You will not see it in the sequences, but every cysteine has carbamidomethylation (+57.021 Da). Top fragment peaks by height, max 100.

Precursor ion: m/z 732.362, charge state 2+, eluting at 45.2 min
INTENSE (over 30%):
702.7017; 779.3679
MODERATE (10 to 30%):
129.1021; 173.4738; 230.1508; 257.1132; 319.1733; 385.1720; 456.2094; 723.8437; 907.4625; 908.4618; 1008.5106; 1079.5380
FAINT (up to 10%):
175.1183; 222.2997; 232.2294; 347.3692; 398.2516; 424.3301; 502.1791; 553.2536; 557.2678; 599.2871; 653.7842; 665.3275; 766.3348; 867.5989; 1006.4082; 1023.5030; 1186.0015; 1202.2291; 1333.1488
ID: [+27.9949]-VEQATKPSFESGR (confidence 0.85)
Molecular formula: C62H98N18O23 | Theoretical neutral mass: 1462.7052 Da | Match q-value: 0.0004 | Measured neutral mass: 1462.709 Da | Residues whose order the peaks leave open: V1-E2, P7-E10, S11-G12
Assigned peaks: 175.1183 y1; 319.1733 y3; 779.3679 y7; 907.4625 y8; 1008.5106 y9; 1079.5380 y10; 257.1132 b2; 385.1720 b3; 456.2094 b4; 723.8437 precursor-NH3++; 230.1508 internal TK; 908.4618 y8 isotope

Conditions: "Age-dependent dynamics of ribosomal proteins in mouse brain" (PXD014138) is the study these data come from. Taxonomy: Mus musculus. Recorded for this sample: strain: CD-1 IGS. The peptides result from digestion with trypsin. MS/MS acquired on Orbitrap Fusion.